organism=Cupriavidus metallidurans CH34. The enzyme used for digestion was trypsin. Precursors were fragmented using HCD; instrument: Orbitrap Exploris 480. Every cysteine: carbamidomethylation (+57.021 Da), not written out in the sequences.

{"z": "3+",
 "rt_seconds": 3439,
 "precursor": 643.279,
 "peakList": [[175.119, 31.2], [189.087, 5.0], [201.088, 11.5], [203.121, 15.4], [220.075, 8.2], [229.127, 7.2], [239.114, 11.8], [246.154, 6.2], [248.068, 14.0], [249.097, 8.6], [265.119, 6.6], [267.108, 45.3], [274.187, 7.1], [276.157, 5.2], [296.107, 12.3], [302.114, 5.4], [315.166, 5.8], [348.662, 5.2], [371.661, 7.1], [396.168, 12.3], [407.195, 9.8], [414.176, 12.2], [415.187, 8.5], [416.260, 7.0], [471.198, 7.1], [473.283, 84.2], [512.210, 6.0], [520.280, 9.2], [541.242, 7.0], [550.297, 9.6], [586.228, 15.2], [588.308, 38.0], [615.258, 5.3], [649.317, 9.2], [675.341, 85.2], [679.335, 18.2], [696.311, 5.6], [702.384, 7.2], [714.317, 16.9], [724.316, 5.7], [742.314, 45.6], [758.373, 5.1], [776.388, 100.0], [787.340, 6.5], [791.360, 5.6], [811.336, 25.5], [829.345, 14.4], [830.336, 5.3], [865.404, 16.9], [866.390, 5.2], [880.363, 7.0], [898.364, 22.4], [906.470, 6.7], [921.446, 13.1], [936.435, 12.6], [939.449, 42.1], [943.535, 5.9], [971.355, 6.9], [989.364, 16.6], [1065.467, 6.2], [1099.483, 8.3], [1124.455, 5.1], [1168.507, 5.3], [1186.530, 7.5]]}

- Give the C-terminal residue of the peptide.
  Arginine, symbol R.

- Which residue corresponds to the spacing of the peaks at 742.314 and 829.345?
  Observed 87.031, residue mass 87.032, matched to serine (S).

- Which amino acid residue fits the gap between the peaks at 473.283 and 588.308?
  It works out to 115.025, which fits aspartate (D) (residue mass 115.027).

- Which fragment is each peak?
  175.119 -> y1+, 189.087 -> internal-TS, 220.075 -> internal-SC-CO, 229.127 -> y2-NH3+, 239.114 -> a2+, 246.154 -> y2+, 248.068 -> internal-SC, 249.097 -> b2-H2O+, 265.119 -> internal-YT, 267.108 -> b2+, 371.661 -> b7++, 396.168 -> b3-H2O+, 414.176 -> b3+, 416.260 -> y4+, 471.198 -> b4+, 473.283 -> y5+, 541.242 -> y10-H2O++, 586.228 -> b5+, 588.308 -> y6+, 675.341 -> y7+, 714.317 -> a7+, 742.314 -> b7+, 758.373 -> y8-H2O+, 776.388 -> y8+, 811.336 -> b8-H2O+, 829.345 -> b8+, 921.446 -> y9-H2O+, 939.449 -> y9+, 1099.483 -> y10+, 1168.507 -> y11-H2O+

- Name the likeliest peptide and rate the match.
  HEFGN(+0.98)GVSCYTSDGGIAR (0.98)

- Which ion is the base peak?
  The ion y8+ accounts for m/z 776.388: the last 8 residues (TSDGGIAR), charge 1+.